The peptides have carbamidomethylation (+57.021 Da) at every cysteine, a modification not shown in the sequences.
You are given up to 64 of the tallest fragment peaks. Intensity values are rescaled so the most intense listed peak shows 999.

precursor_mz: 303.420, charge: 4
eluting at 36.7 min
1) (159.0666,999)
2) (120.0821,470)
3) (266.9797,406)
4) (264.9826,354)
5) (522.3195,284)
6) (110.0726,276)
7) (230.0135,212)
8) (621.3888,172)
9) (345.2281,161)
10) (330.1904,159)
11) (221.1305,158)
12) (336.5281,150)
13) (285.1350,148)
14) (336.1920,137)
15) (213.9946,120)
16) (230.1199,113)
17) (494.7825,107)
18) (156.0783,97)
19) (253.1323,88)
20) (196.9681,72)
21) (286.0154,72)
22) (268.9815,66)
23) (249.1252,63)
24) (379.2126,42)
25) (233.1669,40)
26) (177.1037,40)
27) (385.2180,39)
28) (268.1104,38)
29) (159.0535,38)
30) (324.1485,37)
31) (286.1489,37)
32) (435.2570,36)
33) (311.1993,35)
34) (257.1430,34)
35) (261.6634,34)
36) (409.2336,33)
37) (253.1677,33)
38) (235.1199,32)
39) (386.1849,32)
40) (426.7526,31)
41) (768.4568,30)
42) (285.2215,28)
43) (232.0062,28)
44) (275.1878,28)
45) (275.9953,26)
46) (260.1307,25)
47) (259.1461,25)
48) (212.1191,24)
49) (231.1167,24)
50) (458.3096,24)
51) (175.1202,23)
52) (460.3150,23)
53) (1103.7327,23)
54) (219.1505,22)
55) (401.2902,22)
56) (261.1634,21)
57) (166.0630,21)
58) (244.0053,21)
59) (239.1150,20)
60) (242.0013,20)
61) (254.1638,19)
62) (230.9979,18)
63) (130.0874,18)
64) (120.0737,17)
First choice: GFHTFVLRPH
Confidence: confident
PTMs: none
Elemental formula: C58H83N17O12
Measured neutral mass: 1209.651 Da
Fragment ions: 110.07 = imm. H, 120.08 = imm. F, 156.08 = y1, 177.10 = a2, 235.12 = y2-H2O, 253.13 = y2, 261.66 = y4++, 311.20 = y5++, 324.15 = b3-H2O, 336.19 = y8+++, 336.53 = y8+++ 13C, 385.22 = y9+++, 386.18 = int FHT, 409.23 = y3, 435.26 = y7++, 494.78 = y8-H2O++, 522.32 = y4, 621.39 = y5, 768.46 = y6

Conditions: The sample was sourced from Homo sapiens. Fragmentation mode: HCD.